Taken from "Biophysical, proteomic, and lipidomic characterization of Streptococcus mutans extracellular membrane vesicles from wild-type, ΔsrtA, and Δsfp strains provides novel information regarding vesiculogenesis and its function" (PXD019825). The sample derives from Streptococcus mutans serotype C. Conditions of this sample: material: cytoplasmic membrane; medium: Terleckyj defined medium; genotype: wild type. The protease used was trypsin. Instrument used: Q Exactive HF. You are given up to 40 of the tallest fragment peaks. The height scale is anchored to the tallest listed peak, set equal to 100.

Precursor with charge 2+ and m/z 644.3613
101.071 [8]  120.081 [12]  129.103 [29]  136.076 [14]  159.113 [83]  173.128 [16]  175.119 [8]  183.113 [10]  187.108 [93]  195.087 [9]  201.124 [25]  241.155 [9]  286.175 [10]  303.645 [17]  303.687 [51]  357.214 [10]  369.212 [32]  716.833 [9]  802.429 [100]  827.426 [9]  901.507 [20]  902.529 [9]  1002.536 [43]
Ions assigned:
mz,ion
802.429,y7
1002.536,y9
187.108,b2
286.175,b3
129.103,y1-H2O
357.214,y3-NH3
369.212,b4-H2O
159.113,a2
173.128,int VT-CO
183.113,int VT-H2O
201.124,int VT
101.071,imm(Q)
Putative peptide: SVVTVGEEIQVK
Conf.: 90%
Mods: none
Formula: C56H98N14O20
Precursor error: -0.1 ppm
Intensity explained: 73%
Cleavages seen: 3 of 11
Protein: 30S ribosomal protein S1 (rpsA, A0AAX1K3H4)
Position in protein: 235-246
Organism: Streptococcus mutans
Precursor neutral mass: 1286.708 Da
Residues whose order the peaks leave open: S1-V2, T4-V5, G6-K12